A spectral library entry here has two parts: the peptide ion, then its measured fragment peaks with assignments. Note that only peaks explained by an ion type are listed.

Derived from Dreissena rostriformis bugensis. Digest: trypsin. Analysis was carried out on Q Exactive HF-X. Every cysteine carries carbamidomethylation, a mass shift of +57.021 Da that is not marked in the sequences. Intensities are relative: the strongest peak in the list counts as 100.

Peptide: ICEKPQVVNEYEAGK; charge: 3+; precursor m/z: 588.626
102.06 10 immonium E
129.10 100 y_1-H2O
130.09 13 y_1-NH3
136.08 17 immonium Y
147.11 31 y_1
186.12 10 y_2-H2O
187.11 16 y_2-NH3
204.13 29 y_2
246.13 10 a_2
274.12 17 b_2
275.17 49 y_3
325.19 18 internal PQV
386.20 10 y_4-H2O
404.21 16 y_4
418.18 11 internal CEK
424.26 9 internal PQVV
567.28 27 y_5
617.31 17 y_11^2+
681.36 14 y_12^2+
696.32 15 y_6
756.38 12 b_6
810.36 49 y_7
825.89 26 y_14^2+
855.44 19 b_7
909.43 28 y_8
1008.51 14 y_9
1233.61 48 y_11
How sure: firm, 99%

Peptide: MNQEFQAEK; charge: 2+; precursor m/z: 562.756
101.07 16 immonium Q
102.06 8 immonium E
104.05 37 immonium M
120.08 18 immonium F
129.10 100 y_1-H2O
130.09 19 y_1-NH3
147.11 33 y_1
229.06 8 b_2-NH3
246.09 14 b_2
347.19 14 y_3
475.25 9 y_4
622.32 20 y_5
733.34 8 y_6-H2O
751.36 19 y_6
862.40 11 y_7-NH3
879.41 10 y_7
993.46 11 y_8
How sure: firm, 99%

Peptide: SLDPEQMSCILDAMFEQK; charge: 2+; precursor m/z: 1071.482
104.05 15 immonium M
120.08 52 immonium F
129.10 30 y_1-H2O
130.09 16 y_1-NH3
147.11 26 y_1
173.13 31 a_2
199.11 21 internal PE-CO
201.12 34 b_2
213.09 27 internal DP
227.10 57 internal PE
258.14 33 y_2-NH3
275.17 31 y_2
316.15 43 b_3
355.16 100 internal PEQ
386.20 22 y_3-H2O
404.21 22 y_3
470.18 17 internal DPEQ
551.28 66 y_4
682.32 25 y_5
753.36 58 y_6
792.36 17 y_13-NH3^2+
868.39 42 y_7
905.41 17 y_15-NH3^2+
913.91 32 y_15^2+
981.46 55 y_8
1254.58 30 y_10
1341.62 54 y_11
1472.65 24 y_12
1473.64 27 y_12 iso1
How sure: firm, 99%